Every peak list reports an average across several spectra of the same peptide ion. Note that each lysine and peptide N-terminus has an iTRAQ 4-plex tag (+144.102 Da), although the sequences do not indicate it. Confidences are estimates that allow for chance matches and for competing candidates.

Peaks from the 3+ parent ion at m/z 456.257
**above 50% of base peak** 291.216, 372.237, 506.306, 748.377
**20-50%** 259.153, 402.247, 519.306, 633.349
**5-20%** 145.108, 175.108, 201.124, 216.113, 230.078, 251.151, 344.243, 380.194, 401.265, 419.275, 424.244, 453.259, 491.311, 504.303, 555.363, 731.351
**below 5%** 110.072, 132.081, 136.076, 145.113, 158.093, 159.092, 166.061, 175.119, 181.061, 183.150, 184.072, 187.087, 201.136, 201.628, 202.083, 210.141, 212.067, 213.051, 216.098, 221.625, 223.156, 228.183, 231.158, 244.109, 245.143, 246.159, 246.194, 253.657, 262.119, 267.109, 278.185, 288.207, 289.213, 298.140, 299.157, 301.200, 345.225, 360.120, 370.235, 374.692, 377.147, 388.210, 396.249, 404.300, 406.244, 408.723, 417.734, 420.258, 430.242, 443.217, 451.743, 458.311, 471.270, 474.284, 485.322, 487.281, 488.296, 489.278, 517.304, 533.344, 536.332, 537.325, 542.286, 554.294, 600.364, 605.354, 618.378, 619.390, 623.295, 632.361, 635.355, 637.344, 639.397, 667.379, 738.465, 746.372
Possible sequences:
1) NIFNDISQK [99%]
PTMs: only the fixed ones | Elemental formula: C55[13C]6H99N15[15N]2O18 | Cleavages seen: 8 of 8
Peaks accounted for:
m/z 506.306: y3+
m/z 291.216: y1+
m/z 748.377: b5+
m/z 372.237: b2+
m/z 259.153: b1+
m/z 402.247: y2-NH3+
m/z 519.306: b3+
m/z 633.349: b4+
m/z 419.275: y2+
m/z 344.243: a2+
m/z 145.108: intact tag
m/z 491.311: a3+
m/z 401.265: y2-H2O+
m/z 731.351: b5-NH3+
m/z 230.078: int(ND)
m/z 201.124: int(IS)
m/z 216.098: int(SQ)
m/z 488.296: y3-H2O+
m/z 201.628: y2-NH3++
m/z 245.143: y3-NH3++
m/z 619.390: y4+
m/z 231.158: a1+
m/z 489.278: y3-NH3+
m/z 377.147: int(FND)
m/z 253.657: y3++
m/z 262.119: int(FN)
m/z 605.354: a4+
m/z 202.083: int(ND-CO)
m/z 210.141: y2++

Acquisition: Sample: Plasmodium falciparum. Precursor fragmentation: HCD.